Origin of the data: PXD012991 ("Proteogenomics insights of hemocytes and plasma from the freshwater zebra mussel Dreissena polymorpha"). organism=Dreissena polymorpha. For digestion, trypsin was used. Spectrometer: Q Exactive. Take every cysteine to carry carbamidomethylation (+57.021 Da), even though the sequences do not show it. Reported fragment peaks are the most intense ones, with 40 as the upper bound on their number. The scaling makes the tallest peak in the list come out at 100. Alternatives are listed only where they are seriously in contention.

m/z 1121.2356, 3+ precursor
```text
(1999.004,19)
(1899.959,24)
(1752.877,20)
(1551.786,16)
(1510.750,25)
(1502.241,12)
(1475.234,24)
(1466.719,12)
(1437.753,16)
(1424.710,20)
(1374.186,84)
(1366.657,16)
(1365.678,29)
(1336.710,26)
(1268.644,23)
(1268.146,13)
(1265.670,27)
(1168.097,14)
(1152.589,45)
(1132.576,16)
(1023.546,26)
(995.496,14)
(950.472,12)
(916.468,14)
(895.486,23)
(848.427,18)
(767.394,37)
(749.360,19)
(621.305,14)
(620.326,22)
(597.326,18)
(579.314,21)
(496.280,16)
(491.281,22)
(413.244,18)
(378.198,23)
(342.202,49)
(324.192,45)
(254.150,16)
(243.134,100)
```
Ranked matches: {"EIVATTPDTVAHQVFSNNTAIEQKFELSGSK": "99%"}
PTMs: none
Molecular formula: C147H233N39O51
Theoretical neutral mass: 3360.6838 Da
Mass error: +0.4 ppm
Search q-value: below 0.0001
Precursor neutral mass: 3360.685 Da
Residues the ladder does not order: E1-I2, P7-D8, T9-V10, H12-Q13, S16-N18, S28-K31
Annotation:
- 378.198: y4+
- 491.281: y5+
- 620.326: y6+
- 767.394: y7+
- 895.486: y8+
- 1023.546: y9+
- 1152.589: y10+
- 1265.670: y11+
- 1336.710: y12+
- 1437.753: y13+
- 1752.877: y16+
- 1899.959: y17+
- 950.472: y17++
- 1999.004: y18+
- 1132.576: y20++
- 1168.097: y21++
- 1268.146: y23++
- 1374.186: y25++
- 1424.710: y26++
- 1475.234: y27++
- 1510.750: y28++
- 243.134: b2+
- 342.202: b3+
- 1365.678: y25-NH3++
- 1466.719: y27-NH3++
- 1502.241: y28-NH3++
- 324.192: b3-H2O+
- 496.280: b5-H2O+
- 597.326: b6-H2O+
- 1268.644: y23++ isotope